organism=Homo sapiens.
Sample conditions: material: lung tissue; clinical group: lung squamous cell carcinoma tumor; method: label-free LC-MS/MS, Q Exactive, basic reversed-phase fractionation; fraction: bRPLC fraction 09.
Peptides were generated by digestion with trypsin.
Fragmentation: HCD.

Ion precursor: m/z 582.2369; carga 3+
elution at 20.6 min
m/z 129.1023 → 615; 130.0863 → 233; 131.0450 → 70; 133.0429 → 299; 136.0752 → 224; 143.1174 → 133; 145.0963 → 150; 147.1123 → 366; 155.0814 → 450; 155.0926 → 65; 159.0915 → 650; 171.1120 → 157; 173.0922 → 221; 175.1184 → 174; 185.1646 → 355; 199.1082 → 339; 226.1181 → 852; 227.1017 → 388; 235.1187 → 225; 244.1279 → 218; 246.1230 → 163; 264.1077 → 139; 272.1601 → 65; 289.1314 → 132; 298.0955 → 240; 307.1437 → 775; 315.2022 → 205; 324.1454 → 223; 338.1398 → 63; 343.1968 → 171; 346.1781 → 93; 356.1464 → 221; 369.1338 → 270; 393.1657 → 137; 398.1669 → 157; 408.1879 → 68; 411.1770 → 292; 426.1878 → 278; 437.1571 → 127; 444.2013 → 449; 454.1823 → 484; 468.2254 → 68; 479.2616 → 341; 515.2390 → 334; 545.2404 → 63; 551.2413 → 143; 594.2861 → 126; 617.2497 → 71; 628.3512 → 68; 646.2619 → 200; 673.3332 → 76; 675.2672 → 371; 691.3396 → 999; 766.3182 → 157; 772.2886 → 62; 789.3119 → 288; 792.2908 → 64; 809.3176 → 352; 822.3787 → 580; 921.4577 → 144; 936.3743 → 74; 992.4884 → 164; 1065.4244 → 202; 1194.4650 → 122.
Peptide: [Carbamyl]-SWHPEEFNC[Carbamidomethyl]AHC[Carbamidomethyl]K 99%
PTMs: carbamylation on the N-terminus, carbamidomethylation on C9 and carbamidomethylation on C12; Chemical formula: C74H101N23O23S2; Error: +0.4 ppm; Intensity explained: 44%; Source protein: PDZ and LIM domain protein 5 (PDLIM5, Q96HC4); Protein positions: 438-450; Taxon: Homo sapiens; Neutral mass: 1743.689 Da; Residues whose order the peaks leave open: W2-H3
Peak assignments: 129.1023 -> y(1)-18; 130.0863 -> y(1)-17; 131.0450 -> b(1); 133.0429 -> imm(C(cam)); 147.1123 -> y(1); 159.0915 -> imm(W); 289.1314 -> a(2); 307.1437 -> y(2); 338.1398 -> y(5)^2; 356.1464 -> int. PEE; 369.1338 -> int. C[Carbamidomethyl]AH; 426.1878 -> a(3); 444.2013 -> y(3); 454.1823 -> b(3); 515.2390 -> y(4); 551.2413 -> b(4); 646.2619 -> y(10)^2; 675.2672 -> y(5); 772.2886 -> y(6)-17; 789.3119 -> y(6); 809.3176 -> b(6); 936.3743 -> y(7); 1065.4244 -> y(8); 1194.4650 -> y(9)